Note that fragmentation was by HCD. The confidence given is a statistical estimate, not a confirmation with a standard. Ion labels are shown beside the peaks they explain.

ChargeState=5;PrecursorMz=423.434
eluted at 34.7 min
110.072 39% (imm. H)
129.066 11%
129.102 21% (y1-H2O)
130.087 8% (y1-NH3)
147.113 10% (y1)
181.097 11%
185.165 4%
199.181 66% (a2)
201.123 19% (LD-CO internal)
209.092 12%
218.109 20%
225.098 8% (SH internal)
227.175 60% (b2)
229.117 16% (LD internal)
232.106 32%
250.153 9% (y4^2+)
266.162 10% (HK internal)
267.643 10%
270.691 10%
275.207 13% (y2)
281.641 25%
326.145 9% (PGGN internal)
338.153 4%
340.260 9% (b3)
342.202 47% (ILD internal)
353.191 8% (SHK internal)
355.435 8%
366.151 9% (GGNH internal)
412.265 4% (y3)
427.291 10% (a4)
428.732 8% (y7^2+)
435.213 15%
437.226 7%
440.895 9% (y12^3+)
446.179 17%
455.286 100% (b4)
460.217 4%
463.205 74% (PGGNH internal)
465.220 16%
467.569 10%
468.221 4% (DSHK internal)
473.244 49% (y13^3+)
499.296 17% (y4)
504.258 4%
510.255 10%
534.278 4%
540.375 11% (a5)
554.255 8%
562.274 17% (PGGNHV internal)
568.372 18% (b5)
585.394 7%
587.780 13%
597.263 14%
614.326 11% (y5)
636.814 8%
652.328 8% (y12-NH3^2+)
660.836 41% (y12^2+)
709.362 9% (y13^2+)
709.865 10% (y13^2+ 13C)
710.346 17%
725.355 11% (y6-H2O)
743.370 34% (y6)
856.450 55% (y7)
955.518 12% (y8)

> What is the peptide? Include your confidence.
IILDIQPGGNHVIEDSHKK (confident, 99%)

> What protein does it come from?
Prolyl endopeptidase-like (PREPL, Q4J6C6), residues 680 to 698.

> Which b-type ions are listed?
b2, b3, b4 and b5.

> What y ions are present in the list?
y1, y2, y3, y4, y5, y6, y7, y8, y12 and y13.

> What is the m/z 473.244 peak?
At m/z 473.244 the ion is y13^3+, which denotes the last 13 residues (PGGNHVIEDSHKK), charge 3+.